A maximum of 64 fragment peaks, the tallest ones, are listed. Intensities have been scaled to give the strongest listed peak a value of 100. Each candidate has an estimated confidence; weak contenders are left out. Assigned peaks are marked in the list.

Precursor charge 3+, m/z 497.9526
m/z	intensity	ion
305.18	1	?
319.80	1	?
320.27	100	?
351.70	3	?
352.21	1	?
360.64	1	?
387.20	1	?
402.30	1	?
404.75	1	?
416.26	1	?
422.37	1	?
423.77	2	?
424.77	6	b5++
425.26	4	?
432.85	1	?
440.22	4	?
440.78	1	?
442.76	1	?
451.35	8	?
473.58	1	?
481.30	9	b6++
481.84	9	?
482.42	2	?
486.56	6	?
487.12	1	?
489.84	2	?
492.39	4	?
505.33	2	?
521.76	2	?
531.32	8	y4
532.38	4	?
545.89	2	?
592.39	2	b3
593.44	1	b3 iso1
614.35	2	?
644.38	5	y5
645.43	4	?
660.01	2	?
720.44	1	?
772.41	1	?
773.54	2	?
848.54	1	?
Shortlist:
1. (tmtpro)-SLSQQIENIR	90%
Modifications: a TMTpro tag on the N-terminus
Calculated monoisotopic mass: 1490.8377 Da
Mass error: -1.2 ppm
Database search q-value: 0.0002
From protein: Collagen alpha-1(I) chain (COL1A1, P02452)
Position in protein: 1237-1246
Species: Homo sapiens
Neutral mass: 1490.836 Da

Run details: Sample origin: Homo sapiens. Sample conditions: material: cultured cells; extract: OOPS interface (RNA-bound proteins); mixed conditions: mesothelioma patient-derived cell lines 7T, 8T, 13T and healthy primary control cells. The proteins underwent trypsin digestion. Acquisition details: instrument Orbitrap Fusion Lumos, fragmentation CID. Fragment masses are of low resolution, good to about 0.5 m/z.